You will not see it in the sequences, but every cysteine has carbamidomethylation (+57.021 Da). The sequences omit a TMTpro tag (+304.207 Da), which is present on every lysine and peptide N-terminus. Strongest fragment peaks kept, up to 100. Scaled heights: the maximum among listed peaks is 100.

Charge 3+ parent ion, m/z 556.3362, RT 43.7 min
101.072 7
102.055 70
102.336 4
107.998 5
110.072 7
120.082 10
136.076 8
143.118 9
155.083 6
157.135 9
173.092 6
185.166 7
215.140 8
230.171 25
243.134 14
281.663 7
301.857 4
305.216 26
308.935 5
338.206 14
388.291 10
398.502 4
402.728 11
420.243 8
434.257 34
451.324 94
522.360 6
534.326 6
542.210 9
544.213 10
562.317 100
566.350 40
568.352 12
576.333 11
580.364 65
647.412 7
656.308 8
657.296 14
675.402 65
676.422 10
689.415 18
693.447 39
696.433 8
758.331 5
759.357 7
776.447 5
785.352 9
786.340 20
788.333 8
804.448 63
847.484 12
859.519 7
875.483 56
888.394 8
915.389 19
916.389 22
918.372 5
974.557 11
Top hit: EQLEAVLEK, probability 0.99
PTMs: only the fixed ones | Molecular formula: C62[13C]14H129N13[15N]4O23 | Calculated monoisotopic mass: 1665.9798 Da | Precursor error: +4.2 ppm | Backbone bonds with an ion: 8 of 8 | Species: Mus musculus | Observed mass: 1665.987 Da | Order not fixed by the main ion series: none
Annotation:
imm. Q 101.07
imm. E 102.06
internal LE-CO 215.14
internal LE 243.13
intact tag 305.22
b1+ 434.26
y1+ 451.32
a2+ 534.33
b2+ 562.32
y2+ 580.36
a3+ 647.41
b3+ 675.40
y3-NH3+ 676.42
y3+ 693.45
a4+ 776.45
b4+ 804.45
a5+ 847.48
b5+ 875.48
b6+ 974.56

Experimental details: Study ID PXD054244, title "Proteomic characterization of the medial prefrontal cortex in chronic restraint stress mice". Organism of origin: Mus musculus. The sample: material: medial prefrontal cortex. The digest was prepared with trypsin. MS/MS acquired on Orbitrap Fusion Lumos.